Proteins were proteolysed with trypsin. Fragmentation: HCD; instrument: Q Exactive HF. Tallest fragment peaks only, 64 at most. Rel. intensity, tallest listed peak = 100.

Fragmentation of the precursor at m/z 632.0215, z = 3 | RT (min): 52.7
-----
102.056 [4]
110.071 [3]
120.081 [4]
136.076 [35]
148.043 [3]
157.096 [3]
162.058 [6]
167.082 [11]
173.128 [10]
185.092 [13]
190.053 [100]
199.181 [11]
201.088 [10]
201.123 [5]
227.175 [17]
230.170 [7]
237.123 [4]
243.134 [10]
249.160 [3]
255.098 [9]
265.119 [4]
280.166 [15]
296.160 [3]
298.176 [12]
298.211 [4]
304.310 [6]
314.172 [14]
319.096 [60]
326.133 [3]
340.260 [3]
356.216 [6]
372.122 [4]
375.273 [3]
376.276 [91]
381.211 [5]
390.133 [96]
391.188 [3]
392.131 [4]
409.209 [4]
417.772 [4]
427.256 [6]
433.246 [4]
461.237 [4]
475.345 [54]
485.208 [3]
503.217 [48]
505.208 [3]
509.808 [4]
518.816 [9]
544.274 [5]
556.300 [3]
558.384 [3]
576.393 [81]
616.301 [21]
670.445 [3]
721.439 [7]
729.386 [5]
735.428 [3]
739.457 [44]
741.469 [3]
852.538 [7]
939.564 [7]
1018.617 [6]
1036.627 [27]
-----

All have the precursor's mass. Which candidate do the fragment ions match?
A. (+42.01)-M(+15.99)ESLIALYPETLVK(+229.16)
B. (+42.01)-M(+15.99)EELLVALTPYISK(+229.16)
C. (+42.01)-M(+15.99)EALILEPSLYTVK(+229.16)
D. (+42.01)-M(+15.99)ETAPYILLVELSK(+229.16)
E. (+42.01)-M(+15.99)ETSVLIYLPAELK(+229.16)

(+42.01)-M(+15.99)EALILEPSLYTVK(+229.16), listed as C. b and y ions matched: 4 for A, 5 for B, 14 for C, 4 for D and 3 for E.

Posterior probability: 99%
Fragment matches:
- imm(E), 102.056
- imm(Y), 136.076
- PS-CO internal, 157.096
- a1, 162.058
- PS-H2O internal, 167.082
- SL-CO internal, 173.128
- PS internal, 185.092
- b1, 190.053
- LI-CO internal, 199.181
- EA internal, 201.088
- SL internal, 201.123
- LI internal, 227.175
- intact tag, 230.170
- YT-CO internal, 237.123
- LE internal, 243.134
- b2-CH4SO, 255.098
- YT internal, 265.119
- PSL-H2O internal, 280.166
- EAL-H2O internal, 296.160
- PSL internal, 298.176
- ALI internal, 298.211
- EAL internal, 314.172
- b2, 319.096
- b3-CH4SO, 326.133
- LIL internal, 340.260
- ILE internal, 356.216
- b3-H2O, 372.122
- y1, 376.276
- b3, 390.133
- y5-H2O++, 417.772
- EALI internal, 427.256
- PSLY internal, 461.237
- y2, 475.345
- b4-H2O, 485.208
- b4, 503.217
- y7-H2O++, 509.808
- y7++, 518.816
- y3-H2O, 558.384
- y3, 576.393
- b5, 616.301
- y4-H2O, 721.439
- b6, 729.386
- y4, 739.457
- y5, 852.538
- y6, 939.564
- y7-H2O, 1018.617
- y7, 1036.627